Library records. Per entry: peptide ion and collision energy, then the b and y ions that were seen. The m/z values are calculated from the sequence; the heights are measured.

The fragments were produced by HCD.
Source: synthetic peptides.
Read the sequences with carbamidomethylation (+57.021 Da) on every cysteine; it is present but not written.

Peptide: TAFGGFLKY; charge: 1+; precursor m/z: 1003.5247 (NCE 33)
(173.092 19)(b2+) (310.176 100)(y2+) (320.160 19)(b3+) (377.182 14)(b4+)
(423.260 49)(y3+) (434.203 75)(b5+) (570.329 18)(y4+) (581.272 92)(b6+)
(627.350 22)(y5+) (684.372 41)(y6+) (694.356 40)(b7+) (822.451 11)(b8+)
(831.440 48)(y7+) (902.477 9)(y8+)

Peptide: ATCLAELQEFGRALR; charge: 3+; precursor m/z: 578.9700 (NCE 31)
(173.092 11)(b2+) (175.119 6)(y1+) (333.123 7)(b3+) (360.219 3)(y6++)
(424.741 2)(y7++) (446.207 2)(b4+) (488.770 7)(y8++) (545.312 19)(y9++)
(609.833 28)(y10++) (645.352 100)(y11++) (701.894 53)(y12++) (781.909 47)(y13++)
(832.433 3)(y14++)

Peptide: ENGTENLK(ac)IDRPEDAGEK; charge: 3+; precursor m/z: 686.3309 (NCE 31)
(147.113 13)(y1+) (244.093 9)(b2+) (276.155 2)(y2+) (333.177 7)(y3+)
(402.162 2)(b4+) (404.214 38)(y4+) (451.222 9)(y8++) (508.736 18)(y9++)
(519.241 6)(y5+) (565.278 34)(y10++) (650.331 67)(y11++) (656.828 5)(b11++)
(706.873 45)(y12++) (745.336 13)(y7+) (763.894 100)(y13++) (769.876 2)(b13++)
(828.415 70)(y14++) (878.939 24)(y15++) (901.437 12)(y8+) (907.450 57)(y16++)
(964.471 5)(y17++) (1016.464 9)(y9+) (1129.548 9)(y10+) (1299.654 6)(y11+)

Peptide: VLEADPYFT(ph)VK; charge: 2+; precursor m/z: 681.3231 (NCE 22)
(147.113 6)(y1+) (213.160 82)(b2+) (342.202 26)(b3+) (413.239 14)(b4+)
(427.195 11)(y3+) (528.266 26)(b5+) (574.264 7)(y4+) (575.247 11)(y9++)
(631.789 29)(y10++) (834.380 63)(y6+) (949.407 34)(y7+) (1020.444 47)(y8+)
(1149.486 100)(y9+)

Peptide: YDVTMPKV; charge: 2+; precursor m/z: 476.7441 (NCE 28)
(118.086 5)(y1+) (246.181 9)(y2+) (279.098 79)(b2+) (337.699 2)(y6++)
(343.234 100)(y3+) (378.166 7)(b3+) (474.274 22)(y4+) (479.214 5)(b4+)
(575.322 51)(y5+) (610.254 2)(b5+) (674.391 57)(y6+) (789.417 56)(y7+)

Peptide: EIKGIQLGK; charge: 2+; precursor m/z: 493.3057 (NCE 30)
(147.113 20)(y1+) (204.134 45)(y2+) (243.134 7)(b2+) (317.218 27)(y3+)
(372.242 58)(y7++) (428.250 13)(b4+) (428.784 19)(y8++) (445.277 17)(y4+)
(541.334 4)(b5+) (558.361 10)(y5+) (615.382 100)(y6+) (669.393 4)(b6+)
(743.477 69)(y7+) (782.477 1)(b7+) (839.499 5)(b8+)

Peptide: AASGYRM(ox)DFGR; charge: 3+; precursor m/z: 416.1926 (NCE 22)
(143.081 16)(b2+) (230.114 1)(b3+) (379.209 5)(y3+) (480.721 4)(y7++)
(509.232 13)(y8++) (552.748 100)(y9++) (588.267 18)(y10++)

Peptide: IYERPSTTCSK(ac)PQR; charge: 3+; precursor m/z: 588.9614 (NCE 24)
(175.119 3)(y1+) (200.619 9)(y3++) (277.155 13)(b2+) (285.672 1)(y4++)
(329.188 3)(y5++) (400.230 44)(y3+) (409.203 12)(y6++) (424.219 2)(b7++)
(459.727 7)(y7++) (474.743 6)(b8++) (554.758 3)(b9++) (562.298 5)(b4+)
(570.336 7)(y4+) (602.293 4)(y10++) (657.368 26)(y5+) (680.344 9)(y11++)
(683.327 5)(b11++) (744.865 100)(y12++) (746.383 1)(b6+) (795.883 1)(b13++)
(817.398 22)(y6+) (826.396 88)(y13++) (847.431 8)(b7+) (918.446 4)(y7+)
(948.479 10)(b8+) (1108.509 4)(b9+) (1195.541 4)(b10+) (1365.647 4)(b11+)

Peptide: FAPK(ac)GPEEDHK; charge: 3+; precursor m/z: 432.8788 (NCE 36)
(147.113 64)(y1+) (219.113 30)(b2+) (284.172 100)(y2+) (377.672 6)(y6++)
(399.199 10)(y3+) (528.241 6)(y4+) (539.762 7)(y9++) (543.293 17)(b5+)
(657.284 17)(y5+) (754.337 17)(y6+) (811.358 53)(y7+) (981.464 19)(y8+)